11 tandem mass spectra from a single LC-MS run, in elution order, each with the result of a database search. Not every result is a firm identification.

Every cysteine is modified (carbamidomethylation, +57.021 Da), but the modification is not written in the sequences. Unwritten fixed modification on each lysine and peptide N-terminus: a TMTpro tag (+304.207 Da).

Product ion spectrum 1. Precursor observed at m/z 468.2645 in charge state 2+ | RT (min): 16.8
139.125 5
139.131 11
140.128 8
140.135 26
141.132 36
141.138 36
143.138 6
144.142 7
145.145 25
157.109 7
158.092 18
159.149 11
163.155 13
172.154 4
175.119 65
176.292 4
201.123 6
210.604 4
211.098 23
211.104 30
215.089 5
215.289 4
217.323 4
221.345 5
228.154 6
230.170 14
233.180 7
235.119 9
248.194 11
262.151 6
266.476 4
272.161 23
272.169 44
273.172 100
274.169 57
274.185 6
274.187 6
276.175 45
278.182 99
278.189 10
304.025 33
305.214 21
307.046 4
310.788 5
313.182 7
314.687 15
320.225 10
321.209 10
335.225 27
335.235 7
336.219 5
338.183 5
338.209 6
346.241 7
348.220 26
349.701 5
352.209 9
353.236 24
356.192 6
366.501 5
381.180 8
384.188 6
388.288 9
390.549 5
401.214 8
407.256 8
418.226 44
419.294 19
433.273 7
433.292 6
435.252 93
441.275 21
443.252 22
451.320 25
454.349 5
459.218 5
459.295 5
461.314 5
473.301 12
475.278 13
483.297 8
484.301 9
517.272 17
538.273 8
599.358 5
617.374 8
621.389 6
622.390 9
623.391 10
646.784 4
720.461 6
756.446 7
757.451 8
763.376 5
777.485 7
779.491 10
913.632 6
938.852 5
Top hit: no peptide assigned

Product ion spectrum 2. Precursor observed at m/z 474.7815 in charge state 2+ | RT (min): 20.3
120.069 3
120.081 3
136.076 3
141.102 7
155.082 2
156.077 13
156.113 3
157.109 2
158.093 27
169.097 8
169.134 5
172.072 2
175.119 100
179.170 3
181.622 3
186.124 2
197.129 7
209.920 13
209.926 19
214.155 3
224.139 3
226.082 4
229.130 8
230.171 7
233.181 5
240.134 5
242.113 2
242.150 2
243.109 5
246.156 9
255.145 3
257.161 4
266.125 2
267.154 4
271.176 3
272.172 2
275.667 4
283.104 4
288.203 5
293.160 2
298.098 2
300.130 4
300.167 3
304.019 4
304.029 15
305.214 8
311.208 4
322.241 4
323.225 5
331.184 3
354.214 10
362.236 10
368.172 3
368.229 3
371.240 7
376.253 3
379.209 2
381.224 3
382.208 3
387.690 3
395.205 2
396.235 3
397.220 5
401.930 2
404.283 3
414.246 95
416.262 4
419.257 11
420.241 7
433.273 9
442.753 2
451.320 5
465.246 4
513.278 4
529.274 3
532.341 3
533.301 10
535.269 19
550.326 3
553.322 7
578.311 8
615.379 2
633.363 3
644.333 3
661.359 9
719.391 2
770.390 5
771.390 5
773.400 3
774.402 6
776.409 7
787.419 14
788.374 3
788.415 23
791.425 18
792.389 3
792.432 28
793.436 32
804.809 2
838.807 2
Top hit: GGGGQIR
Confidence: 0.35
Fragment annotation:
175.119 → y1
158.093 → y1-NH3
419.257 → b2
362.236 → b1
533.301 → b4
661.359 → b5
305.214 → tag ion
243.109 → GGQ internal
288.203 → y2
513.278 → y5-NH3
416.262 → y3
300.130 → GGGQ internal
633.363 → a5
271.176 → y2-NH3
644.333 → b5-NH3
172.072 → GGG internal
157.109 → y1-H2O

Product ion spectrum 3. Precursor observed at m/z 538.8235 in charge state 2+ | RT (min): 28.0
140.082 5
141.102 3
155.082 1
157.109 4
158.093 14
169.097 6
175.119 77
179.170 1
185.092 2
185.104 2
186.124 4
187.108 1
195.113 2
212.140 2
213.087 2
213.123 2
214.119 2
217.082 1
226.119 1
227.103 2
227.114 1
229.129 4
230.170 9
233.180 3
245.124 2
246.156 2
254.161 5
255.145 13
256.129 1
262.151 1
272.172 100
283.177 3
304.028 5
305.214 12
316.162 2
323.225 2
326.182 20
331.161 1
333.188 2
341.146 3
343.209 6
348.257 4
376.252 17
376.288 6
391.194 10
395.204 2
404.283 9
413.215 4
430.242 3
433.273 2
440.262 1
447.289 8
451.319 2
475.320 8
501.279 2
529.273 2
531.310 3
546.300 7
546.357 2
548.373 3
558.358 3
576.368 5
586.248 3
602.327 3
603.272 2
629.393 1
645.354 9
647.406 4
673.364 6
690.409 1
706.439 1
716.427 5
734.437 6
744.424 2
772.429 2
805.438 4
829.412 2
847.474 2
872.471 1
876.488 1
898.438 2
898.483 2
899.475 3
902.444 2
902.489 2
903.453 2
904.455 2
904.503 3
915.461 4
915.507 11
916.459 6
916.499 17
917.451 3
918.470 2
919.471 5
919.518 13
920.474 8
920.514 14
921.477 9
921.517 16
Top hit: AGTLSPAR
Confidence: 0.80
Fragment annotation:
175.119 → y1
326.182 → y3-NH3
376.252 → b1
158.093 → y1-NH3
305.214 → tag ion
343.209 → y3
734.437 → b5
716.427 → b5-H2O
413.215 → y4-NH3
647.406 → b4
348.257 → a1
229.129 → y2-NH3
157.109 → y1-H2O
430.242 → y4
433.273 → b2
246.156 → y2
256.129 → SPA internal
629.393 → b4-H2O
706.439 → a5

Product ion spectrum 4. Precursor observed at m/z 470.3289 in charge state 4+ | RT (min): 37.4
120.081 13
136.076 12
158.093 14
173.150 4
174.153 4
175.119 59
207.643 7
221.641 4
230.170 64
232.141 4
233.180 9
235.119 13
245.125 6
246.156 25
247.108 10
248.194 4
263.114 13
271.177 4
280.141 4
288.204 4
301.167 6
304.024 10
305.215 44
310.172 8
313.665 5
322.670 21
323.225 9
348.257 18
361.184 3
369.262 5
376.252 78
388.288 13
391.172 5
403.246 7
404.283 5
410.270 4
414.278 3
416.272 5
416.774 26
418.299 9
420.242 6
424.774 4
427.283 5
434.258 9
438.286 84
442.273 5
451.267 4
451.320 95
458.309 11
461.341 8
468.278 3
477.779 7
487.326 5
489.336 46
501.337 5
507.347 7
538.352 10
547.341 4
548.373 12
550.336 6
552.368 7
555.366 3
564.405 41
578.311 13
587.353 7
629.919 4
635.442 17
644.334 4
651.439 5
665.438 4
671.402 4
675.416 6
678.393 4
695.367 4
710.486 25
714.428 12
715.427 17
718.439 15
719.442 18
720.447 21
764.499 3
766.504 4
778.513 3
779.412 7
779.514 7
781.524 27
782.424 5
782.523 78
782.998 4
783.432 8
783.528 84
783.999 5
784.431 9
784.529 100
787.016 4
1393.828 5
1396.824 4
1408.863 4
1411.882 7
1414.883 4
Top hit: not identified

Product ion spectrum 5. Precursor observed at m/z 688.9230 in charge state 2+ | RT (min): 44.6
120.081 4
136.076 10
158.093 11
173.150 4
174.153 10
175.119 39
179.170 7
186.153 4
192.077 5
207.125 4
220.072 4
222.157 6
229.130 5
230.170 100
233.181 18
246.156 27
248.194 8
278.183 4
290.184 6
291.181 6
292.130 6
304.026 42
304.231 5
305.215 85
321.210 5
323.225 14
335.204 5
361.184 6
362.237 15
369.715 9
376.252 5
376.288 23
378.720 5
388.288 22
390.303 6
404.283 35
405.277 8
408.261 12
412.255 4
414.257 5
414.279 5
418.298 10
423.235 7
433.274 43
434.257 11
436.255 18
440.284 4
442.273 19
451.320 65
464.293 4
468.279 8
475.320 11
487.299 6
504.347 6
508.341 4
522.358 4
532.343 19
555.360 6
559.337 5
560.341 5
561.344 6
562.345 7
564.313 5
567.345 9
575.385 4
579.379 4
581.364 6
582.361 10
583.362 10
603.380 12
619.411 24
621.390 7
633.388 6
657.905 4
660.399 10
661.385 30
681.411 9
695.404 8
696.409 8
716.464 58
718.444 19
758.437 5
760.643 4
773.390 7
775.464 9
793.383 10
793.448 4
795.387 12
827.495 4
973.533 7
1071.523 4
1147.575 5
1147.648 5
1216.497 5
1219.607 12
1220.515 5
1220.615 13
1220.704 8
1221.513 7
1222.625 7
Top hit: QVEPPAK
Confidence: 0.85
Fragment annotation:
305.215 → tag ion
451.320 → y1
716.464 → y4
433.274 → b1
661.385 → b3
619.411 → y3
532.343 → b2
405.277 → a1
504.347 → a2
633.388 → a3
758.437 → b4
522.358 → y2
827.495 → y5-H2O

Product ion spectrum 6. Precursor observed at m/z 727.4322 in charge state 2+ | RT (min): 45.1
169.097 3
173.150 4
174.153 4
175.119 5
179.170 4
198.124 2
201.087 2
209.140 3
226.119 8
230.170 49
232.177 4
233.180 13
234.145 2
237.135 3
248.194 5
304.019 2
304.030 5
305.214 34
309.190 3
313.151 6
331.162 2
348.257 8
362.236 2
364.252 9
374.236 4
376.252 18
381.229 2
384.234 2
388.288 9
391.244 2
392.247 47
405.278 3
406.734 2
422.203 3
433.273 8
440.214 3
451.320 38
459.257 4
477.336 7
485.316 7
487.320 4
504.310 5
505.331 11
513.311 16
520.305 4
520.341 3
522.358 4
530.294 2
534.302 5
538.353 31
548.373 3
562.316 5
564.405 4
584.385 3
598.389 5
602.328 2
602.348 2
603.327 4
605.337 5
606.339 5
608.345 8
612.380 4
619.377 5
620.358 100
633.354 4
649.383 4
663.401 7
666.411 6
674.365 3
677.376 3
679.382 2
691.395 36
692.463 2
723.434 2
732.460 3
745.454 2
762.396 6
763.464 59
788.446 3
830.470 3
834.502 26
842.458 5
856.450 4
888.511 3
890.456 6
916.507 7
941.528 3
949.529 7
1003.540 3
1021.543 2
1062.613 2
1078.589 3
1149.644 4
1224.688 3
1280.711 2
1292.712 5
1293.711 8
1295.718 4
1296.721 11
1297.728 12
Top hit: QEAEQLK
Confidence: 0.75
Fragment annotation:
451.320 → y1
305.214 → tag ion
433.273 → b1
890.456 → b5
762.396 → b4
562.316 → b2
564.405 → y2
633.354 → b3
1003.540 → b6
405.278 → a1
692.463 → y3

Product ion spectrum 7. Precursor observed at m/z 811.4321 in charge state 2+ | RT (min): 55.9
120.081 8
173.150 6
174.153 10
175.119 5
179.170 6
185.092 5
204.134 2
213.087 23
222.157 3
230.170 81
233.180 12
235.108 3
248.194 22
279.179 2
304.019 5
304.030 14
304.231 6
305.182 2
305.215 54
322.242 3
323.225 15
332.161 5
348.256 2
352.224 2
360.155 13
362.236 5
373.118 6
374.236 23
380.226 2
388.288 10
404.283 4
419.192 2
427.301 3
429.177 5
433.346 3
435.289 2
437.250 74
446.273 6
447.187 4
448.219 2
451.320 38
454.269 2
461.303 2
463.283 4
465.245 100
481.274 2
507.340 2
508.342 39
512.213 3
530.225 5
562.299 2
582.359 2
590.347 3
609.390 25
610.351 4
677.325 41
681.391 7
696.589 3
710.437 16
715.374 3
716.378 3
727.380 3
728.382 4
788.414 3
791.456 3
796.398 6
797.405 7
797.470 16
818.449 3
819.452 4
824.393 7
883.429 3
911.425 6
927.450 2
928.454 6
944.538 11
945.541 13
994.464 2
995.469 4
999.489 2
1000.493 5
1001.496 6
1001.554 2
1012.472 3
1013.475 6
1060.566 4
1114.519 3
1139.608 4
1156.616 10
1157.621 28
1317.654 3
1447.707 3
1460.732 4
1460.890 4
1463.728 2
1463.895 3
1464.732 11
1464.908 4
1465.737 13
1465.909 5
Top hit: unknown

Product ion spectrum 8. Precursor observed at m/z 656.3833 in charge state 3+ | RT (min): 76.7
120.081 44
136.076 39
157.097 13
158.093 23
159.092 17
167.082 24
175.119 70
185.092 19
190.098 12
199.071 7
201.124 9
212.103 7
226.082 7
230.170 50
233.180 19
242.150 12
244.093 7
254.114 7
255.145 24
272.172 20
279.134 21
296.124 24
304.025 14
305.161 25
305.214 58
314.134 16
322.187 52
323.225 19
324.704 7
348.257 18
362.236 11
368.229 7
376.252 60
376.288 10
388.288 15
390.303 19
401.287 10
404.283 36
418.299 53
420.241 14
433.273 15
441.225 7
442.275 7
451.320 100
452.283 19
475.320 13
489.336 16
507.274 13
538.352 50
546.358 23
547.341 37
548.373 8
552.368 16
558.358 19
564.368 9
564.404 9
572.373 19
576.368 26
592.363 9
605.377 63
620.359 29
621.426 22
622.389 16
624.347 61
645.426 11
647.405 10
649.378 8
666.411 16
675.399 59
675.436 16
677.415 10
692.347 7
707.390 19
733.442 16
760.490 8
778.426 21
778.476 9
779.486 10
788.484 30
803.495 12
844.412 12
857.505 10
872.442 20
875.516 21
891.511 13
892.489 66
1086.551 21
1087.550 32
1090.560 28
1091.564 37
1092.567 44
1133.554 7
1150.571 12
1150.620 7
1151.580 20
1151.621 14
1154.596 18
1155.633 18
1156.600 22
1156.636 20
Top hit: LEQLSPSELQSK
Confidence: 0.98
Fragment annotation:
451.320 → y1
675.399 → b3
305.214 → tag ion
418.299 → b1
538.352 → y2
547.341 → b2
788.484 → b4
875.516 → b5
390.303 → a1
666.411 → y3
891.511 → y5-NH3
857.505 → b5-H2O
647.405 → a3
649.378 → y3-NH3
760.490 → a4
324.704 → y3-H2O^2+

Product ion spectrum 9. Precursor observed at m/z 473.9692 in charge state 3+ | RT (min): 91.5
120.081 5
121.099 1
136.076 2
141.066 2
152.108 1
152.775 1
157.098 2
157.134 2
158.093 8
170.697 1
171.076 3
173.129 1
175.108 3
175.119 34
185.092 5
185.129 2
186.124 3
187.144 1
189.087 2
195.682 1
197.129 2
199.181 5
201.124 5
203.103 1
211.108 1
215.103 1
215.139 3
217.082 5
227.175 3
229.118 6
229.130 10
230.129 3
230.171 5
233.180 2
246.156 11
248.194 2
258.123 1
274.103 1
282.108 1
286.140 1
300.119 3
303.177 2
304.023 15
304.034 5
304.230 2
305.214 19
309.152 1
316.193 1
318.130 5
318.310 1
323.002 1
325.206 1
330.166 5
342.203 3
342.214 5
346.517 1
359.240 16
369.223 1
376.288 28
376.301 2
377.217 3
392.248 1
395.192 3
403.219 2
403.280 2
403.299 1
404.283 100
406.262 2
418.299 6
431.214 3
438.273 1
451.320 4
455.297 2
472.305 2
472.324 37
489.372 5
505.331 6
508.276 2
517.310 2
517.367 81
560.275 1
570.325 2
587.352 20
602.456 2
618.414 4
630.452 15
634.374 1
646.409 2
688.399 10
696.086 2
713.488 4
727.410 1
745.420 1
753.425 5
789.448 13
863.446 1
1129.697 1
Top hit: none found

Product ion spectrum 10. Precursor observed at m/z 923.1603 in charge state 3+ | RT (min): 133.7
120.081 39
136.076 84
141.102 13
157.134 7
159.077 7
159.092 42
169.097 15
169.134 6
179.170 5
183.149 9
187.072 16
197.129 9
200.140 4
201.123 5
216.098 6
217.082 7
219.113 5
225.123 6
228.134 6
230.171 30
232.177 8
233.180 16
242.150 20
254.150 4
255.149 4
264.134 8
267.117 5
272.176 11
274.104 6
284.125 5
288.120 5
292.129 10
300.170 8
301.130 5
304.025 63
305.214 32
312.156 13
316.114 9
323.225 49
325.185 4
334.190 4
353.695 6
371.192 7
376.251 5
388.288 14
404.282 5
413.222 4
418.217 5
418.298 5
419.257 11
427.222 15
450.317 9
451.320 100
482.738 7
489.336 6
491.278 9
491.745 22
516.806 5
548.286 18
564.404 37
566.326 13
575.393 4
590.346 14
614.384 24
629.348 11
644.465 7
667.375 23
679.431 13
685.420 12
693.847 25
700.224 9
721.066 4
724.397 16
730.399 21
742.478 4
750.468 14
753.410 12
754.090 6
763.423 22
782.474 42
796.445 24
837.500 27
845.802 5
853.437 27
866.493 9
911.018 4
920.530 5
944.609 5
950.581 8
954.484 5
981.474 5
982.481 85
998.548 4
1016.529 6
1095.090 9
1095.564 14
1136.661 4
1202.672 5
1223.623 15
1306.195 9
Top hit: none found
Seems to contain ions of: NFTGEEIQYMLWLSADLK (3+), giving y1 451.320, y2 564.404, b2 566.326, b3 667.375, y3 679.431, b4 724.397, y4 750.468, y5 837.500, b5 853.437, y6 950.581, b6 982.481, b7 1095.564, y7 1136.661, b8 1223.623

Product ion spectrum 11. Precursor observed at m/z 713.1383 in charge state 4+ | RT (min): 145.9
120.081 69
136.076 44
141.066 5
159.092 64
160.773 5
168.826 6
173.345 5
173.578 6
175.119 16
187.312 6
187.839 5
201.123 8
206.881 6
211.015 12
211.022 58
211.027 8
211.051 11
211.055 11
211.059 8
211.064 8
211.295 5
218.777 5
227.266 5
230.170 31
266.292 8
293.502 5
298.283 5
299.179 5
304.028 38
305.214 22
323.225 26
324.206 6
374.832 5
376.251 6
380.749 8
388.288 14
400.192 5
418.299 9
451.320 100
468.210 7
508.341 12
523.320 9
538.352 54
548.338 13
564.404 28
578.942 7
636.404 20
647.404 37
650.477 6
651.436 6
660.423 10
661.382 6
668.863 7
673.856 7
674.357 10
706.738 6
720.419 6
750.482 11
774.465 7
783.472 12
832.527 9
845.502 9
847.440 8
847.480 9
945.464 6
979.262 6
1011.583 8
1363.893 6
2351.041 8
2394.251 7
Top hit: AFIFIDESHITDAFTWLSK
Confidence: 0.90
Fragment annotation:
451.320 → y1
120.081 → imm(F)
159.092 → imm(W)
538.352 → y2
305.214 → tag ion
636.404 → b3
783.472 → b4
674.357 → b9-H2O^2+ iso1
523.320 → b2
1011.583 → b6
847.440 → b12^2+
673.856 → b9-H2O^2+
376.251 → b1
651.436 → y3

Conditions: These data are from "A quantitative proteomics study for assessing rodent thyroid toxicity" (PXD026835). The sample is from Rattus norvegicus. The sample: strain: Wistar (RjHan:WI), male; material: liver; fraction: 1. The proteins underwent trypsin digestion. Mass spectrometer: Q Exactive HF. Fragmentation method: HCD.